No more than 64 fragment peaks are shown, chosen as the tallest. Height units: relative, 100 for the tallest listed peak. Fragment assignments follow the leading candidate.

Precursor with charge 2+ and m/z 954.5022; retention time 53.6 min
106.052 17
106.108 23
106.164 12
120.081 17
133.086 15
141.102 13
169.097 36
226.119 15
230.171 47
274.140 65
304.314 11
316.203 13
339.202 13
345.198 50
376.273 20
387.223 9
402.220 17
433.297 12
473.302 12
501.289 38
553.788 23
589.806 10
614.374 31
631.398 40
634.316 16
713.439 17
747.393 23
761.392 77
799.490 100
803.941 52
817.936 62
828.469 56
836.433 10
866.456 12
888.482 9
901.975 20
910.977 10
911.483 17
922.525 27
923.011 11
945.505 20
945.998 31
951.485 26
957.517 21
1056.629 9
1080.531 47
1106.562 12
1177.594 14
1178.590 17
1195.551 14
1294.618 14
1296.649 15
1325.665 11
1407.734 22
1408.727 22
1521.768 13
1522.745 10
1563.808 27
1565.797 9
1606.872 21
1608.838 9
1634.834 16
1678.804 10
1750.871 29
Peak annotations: no assignments
Interpretation: unassigned
Observed mass: 1906.990 Da

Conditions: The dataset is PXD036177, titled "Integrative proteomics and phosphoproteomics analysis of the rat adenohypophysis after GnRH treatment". This one is from Rattus norvegicus. The sample: material: adenohypophysis; multiplexed conditions: negative control and GnRH (gonadorelin) treated. Digestion was done with trypsin. The instrument in this experiment was Q Exactive HF; ions were fragmented by HCD.